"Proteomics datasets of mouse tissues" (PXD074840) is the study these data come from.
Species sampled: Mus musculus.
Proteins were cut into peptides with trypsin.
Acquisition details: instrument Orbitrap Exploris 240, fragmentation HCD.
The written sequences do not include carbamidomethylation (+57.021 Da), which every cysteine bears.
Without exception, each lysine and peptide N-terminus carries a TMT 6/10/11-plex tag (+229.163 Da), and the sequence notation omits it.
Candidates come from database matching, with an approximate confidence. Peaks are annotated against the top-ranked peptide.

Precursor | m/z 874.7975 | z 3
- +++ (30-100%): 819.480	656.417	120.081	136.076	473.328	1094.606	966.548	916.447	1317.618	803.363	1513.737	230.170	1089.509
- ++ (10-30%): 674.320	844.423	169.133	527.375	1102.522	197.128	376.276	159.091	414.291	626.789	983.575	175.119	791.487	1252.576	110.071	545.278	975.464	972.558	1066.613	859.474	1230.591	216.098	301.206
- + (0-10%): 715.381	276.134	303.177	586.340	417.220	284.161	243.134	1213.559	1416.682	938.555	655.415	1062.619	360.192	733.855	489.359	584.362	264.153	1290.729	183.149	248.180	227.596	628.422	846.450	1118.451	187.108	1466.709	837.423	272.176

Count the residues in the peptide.
18 residues in total.

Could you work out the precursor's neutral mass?
2621.371 Da; that is (m/z − 1.00728) times 3.

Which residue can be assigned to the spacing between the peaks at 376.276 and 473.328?
Gap 97.052: proline (P), residue mass 97.053.

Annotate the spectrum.
376.276 (y1) | 473.328 (y2) | 859.474 (y5) | 972.558 (y6) | 586.340 (b3) | 715.381 (b4) | 844.423 (b5) | 975.464 (b6) | 1089.509 (b7) | 1252.576 (b8) | 1466.709 (b10) | 584.362 (y3-NH3) | 136.076 (immonium Y) | 230.170 (intact tag)

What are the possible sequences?
DLQEEMNYITAIIEEQPK - very strong, 99%

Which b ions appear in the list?
b3, b4, b5, b6, b7, b8 and b10.

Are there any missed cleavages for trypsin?
No site was missed.